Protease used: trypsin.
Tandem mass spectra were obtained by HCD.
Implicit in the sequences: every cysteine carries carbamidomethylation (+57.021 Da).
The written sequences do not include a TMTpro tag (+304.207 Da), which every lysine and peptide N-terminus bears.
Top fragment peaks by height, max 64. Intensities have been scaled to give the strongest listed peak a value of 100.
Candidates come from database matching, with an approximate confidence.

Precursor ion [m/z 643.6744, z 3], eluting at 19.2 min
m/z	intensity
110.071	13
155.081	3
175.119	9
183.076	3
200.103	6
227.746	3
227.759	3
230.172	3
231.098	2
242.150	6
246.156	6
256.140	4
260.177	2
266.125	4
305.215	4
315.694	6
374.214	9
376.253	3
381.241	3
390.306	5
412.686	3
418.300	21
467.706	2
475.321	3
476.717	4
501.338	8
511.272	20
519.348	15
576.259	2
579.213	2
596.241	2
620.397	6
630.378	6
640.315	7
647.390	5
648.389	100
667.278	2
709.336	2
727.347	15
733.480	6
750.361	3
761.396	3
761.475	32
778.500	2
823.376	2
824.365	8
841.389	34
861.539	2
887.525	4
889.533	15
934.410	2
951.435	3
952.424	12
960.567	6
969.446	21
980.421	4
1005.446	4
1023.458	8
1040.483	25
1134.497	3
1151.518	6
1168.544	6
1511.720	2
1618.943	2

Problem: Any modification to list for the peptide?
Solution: No modifications to list.

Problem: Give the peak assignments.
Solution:
648.389: b3
841.389: y7
761.475: b4
1040.483: y9
969.446: y8
418.300: b1
511.272: y4
519.348: b2
889.533: b5
727.347: y6
110.071: imm(H)
952.424: y8-NH3
175.119: y1
374.214: y3
824.365: y7-NH3
501.338: b2-H2O
1023.458: y9-NH3
640.315: y5
246.156: y2
630.378: b3-H2O
960.567: b6
1168.544: y10
242.150: internal-LQ
620.397: a3
200.103: internal-QA
733.480: a4
1151.518: y10-NH3
390.306: a1
305.215: tag ion
256.140: y4^2
476.717: y8-NH3^2
266.125: internal-HQ
951.435: y8-H2O
412.686: y7-NH3^2
823.376: y7-H2O
709.336: y6-H2O
1511.720: y13
231.098: internal-TE
576.259: y10-NH3^2
861.539: a5

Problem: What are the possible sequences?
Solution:
- ITELQAQNSEHQAR (prob. 0.99)